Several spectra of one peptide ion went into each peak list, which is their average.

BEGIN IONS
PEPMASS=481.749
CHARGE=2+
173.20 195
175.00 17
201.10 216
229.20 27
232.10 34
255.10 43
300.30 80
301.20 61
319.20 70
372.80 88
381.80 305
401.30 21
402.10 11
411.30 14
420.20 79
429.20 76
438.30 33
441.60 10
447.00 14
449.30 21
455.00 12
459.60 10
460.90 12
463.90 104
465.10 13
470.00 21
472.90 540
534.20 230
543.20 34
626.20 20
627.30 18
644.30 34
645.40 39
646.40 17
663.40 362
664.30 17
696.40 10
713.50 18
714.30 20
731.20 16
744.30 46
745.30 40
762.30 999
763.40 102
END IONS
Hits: {"SIVENTSGR": "very strong, 99%"}
Modified residues: none
Monoisotopic mass: 961.4829 Da
Matched intensity: 87%
Cleavages seen: 7 of 8
Protein match: Uncharacterized membrane protein C365.16 (SPBC365.16, Q9Y7X4)
Position in protein: 46-54
Protein's organism: Schizosaccharomyces pombe
Identified fragments: 173.20 a2, 201.10 b2, 232.10 y2, 300.30 b3, 319.20 y3, 372.80 y7-18^2, 381.80 y7^2, 401.30 a4, 420.20 y4, 429.20 b4, 438.30 y8^2, 472.90 p-18^2, 534.20 y5, 543.20 b5, 644.30 b6, 645.40 y6-18, 646.40 y6-18 iso1, 663.40 y6, 664.30 y6 iso1, 744.30 y7-18, 762.30 y7, 763.40 y7 iso1

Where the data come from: Taxonomy: Schizosaccharomyces pombe. Fragmentation method: CID. Fragment m/z values are accurate only to about 0.5.